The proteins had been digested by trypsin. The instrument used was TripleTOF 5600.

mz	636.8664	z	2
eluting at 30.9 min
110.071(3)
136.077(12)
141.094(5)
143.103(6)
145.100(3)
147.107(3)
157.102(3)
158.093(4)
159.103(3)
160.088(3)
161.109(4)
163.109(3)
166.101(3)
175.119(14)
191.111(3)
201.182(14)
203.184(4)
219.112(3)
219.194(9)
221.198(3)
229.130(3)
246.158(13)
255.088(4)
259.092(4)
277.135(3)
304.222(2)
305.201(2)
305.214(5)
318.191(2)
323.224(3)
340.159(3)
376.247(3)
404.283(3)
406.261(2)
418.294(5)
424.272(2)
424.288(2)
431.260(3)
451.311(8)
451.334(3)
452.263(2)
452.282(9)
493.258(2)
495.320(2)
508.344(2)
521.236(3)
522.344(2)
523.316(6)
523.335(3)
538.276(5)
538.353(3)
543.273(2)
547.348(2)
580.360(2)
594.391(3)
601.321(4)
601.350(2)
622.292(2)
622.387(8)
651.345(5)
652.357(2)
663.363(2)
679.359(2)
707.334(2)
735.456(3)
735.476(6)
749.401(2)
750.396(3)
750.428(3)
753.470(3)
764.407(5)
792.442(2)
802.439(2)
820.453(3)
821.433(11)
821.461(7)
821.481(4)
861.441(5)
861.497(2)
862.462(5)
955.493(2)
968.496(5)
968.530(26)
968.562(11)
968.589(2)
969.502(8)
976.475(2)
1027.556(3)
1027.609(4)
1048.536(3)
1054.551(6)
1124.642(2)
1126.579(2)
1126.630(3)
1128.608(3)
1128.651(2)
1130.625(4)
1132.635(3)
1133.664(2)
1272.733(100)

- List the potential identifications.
  1) [iTRAQ8plex]-FAVLYEAR (99%)

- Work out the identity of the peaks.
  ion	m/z
imm Y	136.077
y1-17	158.093
y1	175.119
y2-17	229.130
y2	246.158
intact tag	305.214
a1	424.288
b1	452.282
a2	495.320
y4-17	521.236
b2	523.316
a3	594.391
b3	622.387
y5	651.345
b4	735.476
y6	750.428
y7	821.461
prec	1272.733

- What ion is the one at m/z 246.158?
  The ion y2 gives the peak at m/z 246.158; it corresponds to the last 2 residues (AR), charge 1+.